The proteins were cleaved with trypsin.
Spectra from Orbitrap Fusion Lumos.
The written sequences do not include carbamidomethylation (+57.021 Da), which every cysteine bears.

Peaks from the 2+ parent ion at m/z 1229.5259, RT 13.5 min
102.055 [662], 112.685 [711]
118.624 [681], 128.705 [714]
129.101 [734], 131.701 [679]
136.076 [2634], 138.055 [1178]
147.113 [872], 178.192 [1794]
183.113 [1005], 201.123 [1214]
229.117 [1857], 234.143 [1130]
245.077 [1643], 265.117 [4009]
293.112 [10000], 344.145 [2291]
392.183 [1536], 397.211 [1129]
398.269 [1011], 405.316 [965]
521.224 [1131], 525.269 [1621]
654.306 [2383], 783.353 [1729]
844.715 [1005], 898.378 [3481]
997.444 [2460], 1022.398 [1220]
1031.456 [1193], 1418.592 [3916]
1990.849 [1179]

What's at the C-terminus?
K (lysine).

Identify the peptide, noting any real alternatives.
YEVEDFTGVYEEVDEEQYSK (prob. 99%)

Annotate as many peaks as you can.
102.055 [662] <E immonium>, 112.685 [711] <n/a>
118.624 [681] <n/a>, 128.705 [714] <n/a>
129.101 [734] <y1-H2O>, 131.701 [679] <n/a>
136.076 [2634] <Y immonium>, 138.055 [1178] <n/a>
147.113 [872] <y1>, 178.192 [1794] <n/a>
183.113 [1005] <n/a>, 201.123 [1214] <internal-EV-CO>
229.117 [1857] <internal-EV>, 234.143 [1130] <y2>
245.077 [1643] <internal-ED>, 265.117 [4009] <a2>
293.112 [10000] <b2>, 344.145 [2291] <internal-VED>
392.183 [1536] <b3>, 397.211 [1129] <y3>
398.269 [1011] <n/a>, 405.316 [965] <n/a>
521.224 [1131] <b4>, 525.269 [1621] <y4>
654.306 [2383] <y5>, 783.353 [1729] <y6>
844.715 [1005] <n/a>, 898.378 [3481] <y7>
997.444 [2460] <y8>, 1022.398 [1220] <n/a>
1031.456 [1193] <n/a>, 1418.592 [3916] <y11>
1990.849 [1179] <n/a>

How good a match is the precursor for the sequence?
Referenced to the computed m/z of 1229.5265, the error is -0.5 ppm.

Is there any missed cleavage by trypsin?
None.